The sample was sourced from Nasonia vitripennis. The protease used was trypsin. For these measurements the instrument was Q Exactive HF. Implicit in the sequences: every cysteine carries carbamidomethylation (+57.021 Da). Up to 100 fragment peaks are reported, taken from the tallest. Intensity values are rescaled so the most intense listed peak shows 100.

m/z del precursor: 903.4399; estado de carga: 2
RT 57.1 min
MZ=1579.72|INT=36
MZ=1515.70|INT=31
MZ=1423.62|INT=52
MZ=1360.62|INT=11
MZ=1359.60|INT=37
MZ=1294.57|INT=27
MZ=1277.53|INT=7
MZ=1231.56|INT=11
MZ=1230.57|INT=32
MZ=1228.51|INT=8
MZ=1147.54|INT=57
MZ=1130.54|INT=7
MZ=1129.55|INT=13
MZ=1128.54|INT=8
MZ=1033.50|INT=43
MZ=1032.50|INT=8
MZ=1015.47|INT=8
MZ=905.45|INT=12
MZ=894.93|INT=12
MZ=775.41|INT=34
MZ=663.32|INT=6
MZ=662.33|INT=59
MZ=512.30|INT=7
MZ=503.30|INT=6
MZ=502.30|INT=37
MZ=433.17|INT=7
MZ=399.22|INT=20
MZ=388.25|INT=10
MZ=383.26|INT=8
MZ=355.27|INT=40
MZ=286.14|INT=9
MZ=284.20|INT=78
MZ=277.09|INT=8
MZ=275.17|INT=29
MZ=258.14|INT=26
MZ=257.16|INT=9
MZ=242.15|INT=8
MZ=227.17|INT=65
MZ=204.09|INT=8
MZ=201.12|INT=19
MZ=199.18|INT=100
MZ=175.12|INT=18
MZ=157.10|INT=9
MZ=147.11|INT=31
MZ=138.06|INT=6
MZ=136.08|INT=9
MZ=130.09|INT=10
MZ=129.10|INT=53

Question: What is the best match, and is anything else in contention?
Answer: IIGVEM(+15.99)NEELCNLQK
Estimated confidence: 99%

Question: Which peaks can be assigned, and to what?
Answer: a2 at 199.18 | b3 at 284.20 | b2 at 227.17 | y5 at 662.33 | y9 at 1147.54 | y1-H2O at 129.10 | y11 at 1423.62 | y8 at 1033.50 | a4 at 355.27 | y4 at 502.30 | y13 at 1579.72 | y6 at 775.41 | y13-CH4SO at 1515.70 | y1 at 147.11 | y2 at 275.17 | y10 at 1294.57 | y2-NH3 at 258.14 | internal IGVE at 399.22 | p-NH3 2+ at 894.93 | y3 at 388.25 | y1-NH3 at 130.09 | y2-H2O at 257.16 | internal GV at 157.10 | internal GVE at 286.14 | b4 at 383.26 | internal EM(+15.99) at 277.09 | internal LQ at 242.15 | y8-H2O at 1015.47 | y10-NH3 at 1277.53 | b5 at 512.30

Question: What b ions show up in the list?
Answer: b2, b3, b4 and b5.

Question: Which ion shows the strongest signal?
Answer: The ion a2 gives the peak at m/z 199.18; it corresponds to the first 2 residues (II), charge 1+, minus CO.

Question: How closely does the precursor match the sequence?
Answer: We calculate m/z 903.4422, so the error is -2.6 ppm.

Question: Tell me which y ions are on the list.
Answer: y1, y2, y3, y4, y5, y6, y8, y9, y10, y11 and y13.